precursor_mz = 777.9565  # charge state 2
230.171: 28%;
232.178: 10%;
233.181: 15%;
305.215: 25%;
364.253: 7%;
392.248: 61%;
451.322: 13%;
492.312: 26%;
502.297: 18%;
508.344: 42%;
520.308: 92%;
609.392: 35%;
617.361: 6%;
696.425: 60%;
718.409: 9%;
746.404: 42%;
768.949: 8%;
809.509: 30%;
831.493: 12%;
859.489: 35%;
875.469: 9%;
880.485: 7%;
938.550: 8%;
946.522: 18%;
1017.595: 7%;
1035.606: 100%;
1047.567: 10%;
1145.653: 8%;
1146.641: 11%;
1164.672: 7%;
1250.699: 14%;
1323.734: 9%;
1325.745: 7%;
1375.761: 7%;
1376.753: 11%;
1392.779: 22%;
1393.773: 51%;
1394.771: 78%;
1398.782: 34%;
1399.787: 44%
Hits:
1. [TMTpro]-SQPELSTGK[TMTpro], 0.99
Modifications: a TMTpro tag on the N-terminus and a TMTpro tag on K9 | Chemical formula: C55[13C]14H117N13[15N]4O22 | Monoisotopic mass: 1553.8910 Da | Intensity explained: 66% | Backbone bonds with an ion: 8 of 8 | Organism: Mus musculus | Order not shown by the fragments: none
Matched peaks:
230.171: 28% unassigned;
232.178: 10% unassigned;
233.181: 15% unassigned;
305.215: 25% tag ion;
364.253: 7% a1;
392.248: 61% b1;
451.322: 13% y1;
492.312: 26% a2;
502.297: 18% b2-H2O;
508.344: 42% y2;
520.308: 92% b2;
609.392: 35% y3;
617.361: 6% b3;
696.425: 60% y4;
718.409: 9% a4;
746.404: 42% b4;
768.949: 8% prec-H2O++;
809.509: 30% y5;
831.493: 12% a5;
859.489: 35% b5;
875.469: 9% unassigned;
880.485: 7% unassigned;
938.550: 8% y6;
946.522: 18% b6;
1017.595: 7% y7-H2O;
1035.606: 100% y7;
1047.567: 10% b7;
1145.653: 8% y8-H2O;
1146.641: 11% y8-NH3;
1164.672: 7% unassigned;
1250.699: 14% unassigned;
1323.734: 9% unassigned;
1325.745: 7% unassigned;
1375.761: 7% unassigned;
1376.753: 11% unassigned;
1392.779: 22% unassigned;
1393.773: 51% unassigned;
1394.771: 78% unassigned;
1398.782: 34% unassigned;
1399.787: 44% unassigned

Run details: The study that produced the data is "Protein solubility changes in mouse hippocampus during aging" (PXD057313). Derived from Mus musculus. Conditions of this sample: run type: fraction series; material: hippocampus; fraction: 40. For digestion, trypsin was used. Acquired on Orbitrap Exploris 480 with HCD.